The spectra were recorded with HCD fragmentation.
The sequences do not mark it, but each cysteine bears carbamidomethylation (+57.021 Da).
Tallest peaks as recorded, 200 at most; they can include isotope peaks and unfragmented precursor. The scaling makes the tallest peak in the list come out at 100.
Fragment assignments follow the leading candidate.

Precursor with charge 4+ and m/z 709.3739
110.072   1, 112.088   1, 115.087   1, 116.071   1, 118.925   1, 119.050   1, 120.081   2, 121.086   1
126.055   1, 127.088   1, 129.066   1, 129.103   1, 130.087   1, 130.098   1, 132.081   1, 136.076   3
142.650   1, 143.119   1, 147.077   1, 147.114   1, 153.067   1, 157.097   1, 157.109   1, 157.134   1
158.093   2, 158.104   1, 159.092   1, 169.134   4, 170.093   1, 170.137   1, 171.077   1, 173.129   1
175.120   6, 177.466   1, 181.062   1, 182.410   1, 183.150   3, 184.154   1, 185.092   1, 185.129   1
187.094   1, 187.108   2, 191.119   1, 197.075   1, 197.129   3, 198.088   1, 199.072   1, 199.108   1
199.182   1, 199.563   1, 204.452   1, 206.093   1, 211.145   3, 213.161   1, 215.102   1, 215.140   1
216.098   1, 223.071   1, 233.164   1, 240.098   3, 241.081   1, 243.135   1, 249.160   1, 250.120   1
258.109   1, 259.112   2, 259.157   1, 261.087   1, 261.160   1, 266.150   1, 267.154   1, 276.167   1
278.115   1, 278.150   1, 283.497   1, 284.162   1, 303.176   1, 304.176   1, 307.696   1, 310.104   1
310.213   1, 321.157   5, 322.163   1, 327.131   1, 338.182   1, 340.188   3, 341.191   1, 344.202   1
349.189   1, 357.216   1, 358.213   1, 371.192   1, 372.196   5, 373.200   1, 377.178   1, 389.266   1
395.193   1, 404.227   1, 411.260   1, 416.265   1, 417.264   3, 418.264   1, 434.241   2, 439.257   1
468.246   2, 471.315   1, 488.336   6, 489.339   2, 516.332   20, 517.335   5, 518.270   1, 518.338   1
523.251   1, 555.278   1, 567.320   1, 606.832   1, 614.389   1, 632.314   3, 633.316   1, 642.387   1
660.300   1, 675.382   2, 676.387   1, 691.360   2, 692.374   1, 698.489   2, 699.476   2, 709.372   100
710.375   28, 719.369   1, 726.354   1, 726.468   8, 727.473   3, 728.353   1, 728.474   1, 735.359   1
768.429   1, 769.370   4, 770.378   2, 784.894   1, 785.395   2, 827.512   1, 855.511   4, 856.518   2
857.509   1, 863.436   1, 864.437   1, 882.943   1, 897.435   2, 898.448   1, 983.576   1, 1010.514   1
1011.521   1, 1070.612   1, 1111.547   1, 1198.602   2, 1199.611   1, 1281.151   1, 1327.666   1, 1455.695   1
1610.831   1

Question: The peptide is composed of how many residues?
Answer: Residues: 24.

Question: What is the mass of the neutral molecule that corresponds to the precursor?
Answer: That works out to 2833.466 Da: (m/z − 1.00728) × 4.

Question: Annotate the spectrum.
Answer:
m/z 110.072: immonium H
m/z 112.088: immonium R-NH3
m/z 120.081: immonium F
m/z 121.086: immonium F isotope
m/z 157.097: int. SP-CO
m/z 157.109: y1-H2O
m/z 158.093: y1-NH3
m/z 169.134: int. VP-CO
m/z 170.137: int. VP-CO isotope
m/z 175.120: y1
m/z 183.150: int. PL-CO
m/z 184.154: int. PL-CO isotope
m/z 185.092: int. SP
m/z 197.129: int. VP
m/z 198.088: int. QS-H2O
m/z 211.145: int. PL
m/z 213.161: int. LV
m/z 215.140: int. TL
m/z 216.098: int. QS
m/z 233.164: int. FL-CO
m/z 240.098: int. EQ-H2O
m/z 243.135: int. LE
m/z 258.109: int. EQ
m/z 261.160: int. FL
m/z 266.150: int. SPV-H2O
m/z 267.154: int. SPV-H2O isotope
m/z 276.167: y2
m/z 284.162: int. SPV
m/z 304.176: b2
m/z 310.213: int. LVP
m/z 340.188: int. PLE
m/z 341.191: int. PLE isotope
m/z 371.192: y9 3+
m/z 389.266: a3
m/z 404.227: y3
m/z 417.264: b3
m/z 418.264: b3 isotope
m/z 439.257: int. VPLE
m/z 468.246: int. PLEQ
m/z 488.336: a4
m/z 489.339: a4 isotope
m/z 516.332: b4
m/z 517.335: b4 isotope
m/z 518.270: y4
m/z 518.338: b4 2nd isotope
m/z 555.278: int. PLEQS
m/z 632.314: y5
m/z 633.316: y5 isotope
m/z 726.468: b6
m/z 727.473: b6 isotope
m/z 728.353: y12 2+
m/z 728.474: b6 2nd isotope
m/z 769.370: y6
m/z 770.378: y6 isotope
m/z 784.894: y13 2+
m/z 785.395: y13 2+ isotope
m/z 827.512: a7
m/z 855.511: b7
m/z 856.518: b7 isotope
m/z 882.943: y15 2+
m/z 897.435: y7
m/z 983.576: b8
m/z 1010.514: y8
m/z 1011.521: y8 isotope
m/z 1070.612: b9
m/z 1111.547: y9
m/z 1198.602: y10
m/z 1199.611: y10 isotope
m/z 1455.695: y12

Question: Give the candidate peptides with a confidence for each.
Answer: RFLVPLEQSPVLEQSTLQHNNQTR 0.90

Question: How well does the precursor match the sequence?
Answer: Compared with the calculated m/z (709.3781), the error amounts to -6.0 ppm.

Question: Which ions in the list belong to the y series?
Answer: y1, y2, y3, y4, y5, y6, y7, y8, y9, y10, y12, y13 and y15.